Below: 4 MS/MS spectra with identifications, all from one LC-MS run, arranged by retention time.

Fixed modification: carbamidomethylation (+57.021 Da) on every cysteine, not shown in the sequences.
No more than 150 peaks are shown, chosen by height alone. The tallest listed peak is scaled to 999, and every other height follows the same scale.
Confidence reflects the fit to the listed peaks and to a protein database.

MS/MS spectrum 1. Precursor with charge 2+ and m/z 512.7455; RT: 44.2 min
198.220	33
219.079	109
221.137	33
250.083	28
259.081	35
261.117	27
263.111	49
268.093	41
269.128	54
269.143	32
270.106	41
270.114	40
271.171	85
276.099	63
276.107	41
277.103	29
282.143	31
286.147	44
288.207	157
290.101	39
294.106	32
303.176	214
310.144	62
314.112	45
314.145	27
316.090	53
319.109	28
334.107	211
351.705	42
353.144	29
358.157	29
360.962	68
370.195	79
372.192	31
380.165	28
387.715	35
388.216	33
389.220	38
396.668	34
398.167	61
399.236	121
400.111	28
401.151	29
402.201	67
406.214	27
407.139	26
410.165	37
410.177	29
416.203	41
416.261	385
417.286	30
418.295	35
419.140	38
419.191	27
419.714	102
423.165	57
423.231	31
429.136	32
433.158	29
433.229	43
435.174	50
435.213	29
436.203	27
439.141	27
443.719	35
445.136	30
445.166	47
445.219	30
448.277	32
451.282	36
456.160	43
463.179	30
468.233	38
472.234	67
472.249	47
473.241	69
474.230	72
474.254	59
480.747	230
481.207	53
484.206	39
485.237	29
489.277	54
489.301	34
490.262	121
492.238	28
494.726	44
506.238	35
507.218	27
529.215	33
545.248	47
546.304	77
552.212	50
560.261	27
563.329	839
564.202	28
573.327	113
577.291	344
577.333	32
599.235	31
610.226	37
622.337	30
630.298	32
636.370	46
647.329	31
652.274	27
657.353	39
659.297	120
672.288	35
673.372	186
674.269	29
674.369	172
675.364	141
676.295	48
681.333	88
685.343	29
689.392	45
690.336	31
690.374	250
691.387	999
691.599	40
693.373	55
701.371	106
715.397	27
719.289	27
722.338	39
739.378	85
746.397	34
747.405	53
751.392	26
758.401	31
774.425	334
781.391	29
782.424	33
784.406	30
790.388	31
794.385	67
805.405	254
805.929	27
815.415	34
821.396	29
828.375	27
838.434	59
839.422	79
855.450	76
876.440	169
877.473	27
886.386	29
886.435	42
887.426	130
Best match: DAM(+15.99)QFIQR
Estimated confidence: 0.99
Bond coverage: 5 of 7
Explained peaks:
303.18: y2
416.26: y3
563.33: y4
691.39: y5
419.71: y6(2+)
334.11: b3
286.15: y2-NH3
399.24: y3-NH3
546.30: y4-NH3
774.43: y6-CH4SO
821.40: y6-NH3
387.72: y6-CH4SO(2+)
270.11: b3-CH4SO
398.17: b4-CH4SO
445.14: b4-NH3
480.75: precursor-CH4SO(2+)
389.22: int. QFI
388.22: y6-CH4SO(2+) M+1

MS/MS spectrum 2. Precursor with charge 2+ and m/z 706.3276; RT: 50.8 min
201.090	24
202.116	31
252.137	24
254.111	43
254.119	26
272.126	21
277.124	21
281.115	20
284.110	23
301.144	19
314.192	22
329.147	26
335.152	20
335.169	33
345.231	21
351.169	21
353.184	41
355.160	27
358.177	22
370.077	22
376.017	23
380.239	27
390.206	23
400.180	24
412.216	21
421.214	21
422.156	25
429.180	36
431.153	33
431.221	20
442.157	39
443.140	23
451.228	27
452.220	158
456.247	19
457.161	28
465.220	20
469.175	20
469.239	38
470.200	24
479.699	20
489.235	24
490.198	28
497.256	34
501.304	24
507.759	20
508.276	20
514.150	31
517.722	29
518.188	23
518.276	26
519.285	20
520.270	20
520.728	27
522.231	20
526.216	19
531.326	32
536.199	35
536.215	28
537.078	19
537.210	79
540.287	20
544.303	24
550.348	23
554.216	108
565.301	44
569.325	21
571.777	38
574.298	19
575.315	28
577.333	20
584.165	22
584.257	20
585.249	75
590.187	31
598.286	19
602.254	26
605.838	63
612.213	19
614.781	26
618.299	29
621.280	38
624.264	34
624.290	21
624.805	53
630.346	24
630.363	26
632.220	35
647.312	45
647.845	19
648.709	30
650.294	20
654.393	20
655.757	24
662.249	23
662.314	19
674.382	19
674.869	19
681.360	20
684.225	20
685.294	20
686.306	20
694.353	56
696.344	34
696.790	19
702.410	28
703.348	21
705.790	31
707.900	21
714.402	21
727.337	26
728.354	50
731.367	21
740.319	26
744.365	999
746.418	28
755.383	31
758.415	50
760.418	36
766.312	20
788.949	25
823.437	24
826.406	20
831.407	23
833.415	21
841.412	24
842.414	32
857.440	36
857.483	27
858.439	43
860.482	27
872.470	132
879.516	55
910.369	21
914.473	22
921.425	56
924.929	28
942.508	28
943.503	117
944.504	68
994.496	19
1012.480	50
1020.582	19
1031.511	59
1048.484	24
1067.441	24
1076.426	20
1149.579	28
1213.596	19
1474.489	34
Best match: EAAGAGNFEITM(+15.99)GK
Estimated confidence: 0.90
Bond coverage: 9 of 13
Explained peaks:
351.17: y3
452.22: y4
565.30: y5
694.35: y6
841.41: y7
421.21: y7(2+)
1012.48: y9
201.09: b2
272.13: b3
329.15: b4
400.18: b5
501.30: y5-CH4SO
630.35: y6-CH4SO
254.11: b3-H2O
554.22: b7-NH3

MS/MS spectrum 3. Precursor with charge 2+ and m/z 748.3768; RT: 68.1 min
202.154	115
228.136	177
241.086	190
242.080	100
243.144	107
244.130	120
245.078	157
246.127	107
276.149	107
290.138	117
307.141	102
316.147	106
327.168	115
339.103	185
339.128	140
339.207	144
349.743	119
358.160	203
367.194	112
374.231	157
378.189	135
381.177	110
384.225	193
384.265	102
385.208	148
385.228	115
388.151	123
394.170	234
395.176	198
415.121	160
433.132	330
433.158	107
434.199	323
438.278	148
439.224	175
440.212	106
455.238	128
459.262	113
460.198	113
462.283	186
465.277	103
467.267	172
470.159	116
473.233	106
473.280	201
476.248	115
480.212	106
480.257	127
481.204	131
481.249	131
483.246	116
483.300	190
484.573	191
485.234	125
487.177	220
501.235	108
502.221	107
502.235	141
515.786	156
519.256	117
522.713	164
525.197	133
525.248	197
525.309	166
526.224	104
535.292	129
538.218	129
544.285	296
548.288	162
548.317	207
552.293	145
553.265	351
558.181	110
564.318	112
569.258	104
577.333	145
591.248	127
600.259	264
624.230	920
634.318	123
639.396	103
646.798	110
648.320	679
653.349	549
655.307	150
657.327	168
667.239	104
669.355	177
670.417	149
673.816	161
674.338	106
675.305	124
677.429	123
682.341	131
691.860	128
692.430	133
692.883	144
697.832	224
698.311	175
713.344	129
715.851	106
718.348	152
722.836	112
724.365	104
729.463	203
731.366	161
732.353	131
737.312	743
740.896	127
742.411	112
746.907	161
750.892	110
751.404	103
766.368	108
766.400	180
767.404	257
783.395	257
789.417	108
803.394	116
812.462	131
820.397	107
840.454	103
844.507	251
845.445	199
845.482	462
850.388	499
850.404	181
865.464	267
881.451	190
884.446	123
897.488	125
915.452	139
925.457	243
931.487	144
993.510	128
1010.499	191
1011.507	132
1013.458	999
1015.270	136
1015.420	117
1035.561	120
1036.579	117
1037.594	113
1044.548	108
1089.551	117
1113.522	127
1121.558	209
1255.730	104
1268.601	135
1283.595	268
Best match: LVGNVYLIDDSCK
Estimated confidence: 0.99
Bond coverage: 8 of 12
Explained peaks:
307.14: y2
394.17: y3
624.23: y5
737.31: y6
850.40: y7
1013.46: y8
1283.60: y11
384.23: b4
483.30: b5
367.19: b4-NH3
465.28: b5-H2O
742.41: b7-NH3
Probably mixed in: INEQDLETLYEK, charge 2, m/z 747.87; its peaks: b2 228.14, b4 485.23, b5 600.26, y5 653.35, b6 713.34, y8 1010.50

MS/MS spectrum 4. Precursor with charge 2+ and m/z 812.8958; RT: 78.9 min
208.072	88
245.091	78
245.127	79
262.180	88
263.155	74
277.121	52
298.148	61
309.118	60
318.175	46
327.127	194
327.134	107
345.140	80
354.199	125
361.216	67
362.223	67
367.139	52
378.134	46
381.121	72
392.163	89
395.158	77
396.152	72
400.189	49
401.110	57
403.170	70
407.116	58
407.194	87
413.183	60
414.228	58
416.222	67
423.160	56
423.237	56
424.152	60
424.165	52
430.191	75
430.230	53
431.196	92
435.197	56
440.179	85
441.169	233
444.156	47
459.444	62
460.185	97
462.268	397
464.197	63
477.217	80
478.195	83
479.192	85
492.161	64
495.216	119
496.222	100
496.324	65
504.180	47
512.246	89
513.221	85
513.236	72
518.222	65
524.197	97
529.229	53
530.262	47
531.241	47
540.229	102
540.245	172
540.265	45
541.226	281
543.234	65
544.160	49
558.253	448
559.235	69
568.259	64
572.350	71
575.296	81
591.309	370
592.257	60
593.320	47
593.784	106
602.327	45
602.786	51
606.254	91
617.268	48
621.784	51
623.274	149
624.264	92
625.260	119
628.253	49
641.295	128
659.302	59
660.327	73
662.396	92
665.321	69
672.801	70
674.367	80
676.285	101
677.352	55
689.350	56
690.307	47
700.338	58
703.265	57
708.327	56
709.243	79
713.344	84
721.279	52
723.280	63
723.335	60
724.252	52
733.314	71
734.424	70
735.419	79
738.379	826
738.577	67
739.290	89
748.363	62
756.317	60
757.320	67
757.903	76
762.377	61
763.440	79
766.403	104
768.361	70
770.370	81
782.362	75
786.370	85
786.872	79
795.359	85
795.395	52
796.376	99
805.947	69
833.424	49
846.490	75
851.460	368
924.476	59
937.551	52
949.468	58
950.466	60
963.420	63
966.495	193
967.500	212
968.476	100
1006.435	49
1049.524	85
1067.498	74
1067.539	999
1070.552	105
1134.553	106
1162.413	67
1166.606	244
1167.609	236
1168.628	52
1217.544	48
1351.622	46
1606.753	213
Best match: ENTNVTDLFETVSR
Estimated confidence: 0.99
Bond coverage: 9 of 13
Explained peaks:
361.22: y3
462.27: y4
591.31: y5
738.38: y6
851.46: y7
966.50: y8
1067.54: y9
1166.61: y10
345.14: b3
558.25: b5
659.30: b6
245.13: y2-NH3
949.47: y8-NH3
1049.52: y9-H2O
575.30: y10-NH3(2+)
327.13: b3-H2O
441.17: b4-H2O
540.25: b5-H2O
541.23: b5-NH3
641.30: b6-H2O
756.32: b7-H2O
277.12: int. FE
430.19: int. NVTD
950.47: y8-NH3 M+1
967.50: y8 M+1
1167.61: y10 M+1

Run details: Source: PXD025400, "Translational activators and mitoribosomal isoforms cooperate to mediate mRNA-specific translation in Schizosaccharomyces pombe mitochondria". organism=Schizosaccharomyces pombe 927. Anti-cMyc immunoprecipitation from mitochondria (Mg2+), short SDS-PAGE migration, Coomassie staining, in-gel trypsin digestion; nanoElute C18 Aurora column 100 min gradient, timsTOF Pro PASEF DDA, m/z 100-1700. Conditions of this sample: material: mitochondria; extract: anti-cMyc immunoprecipitate. Cleaved with trypsin. The mass spectrometer used for acquisition was timsTOF Pro.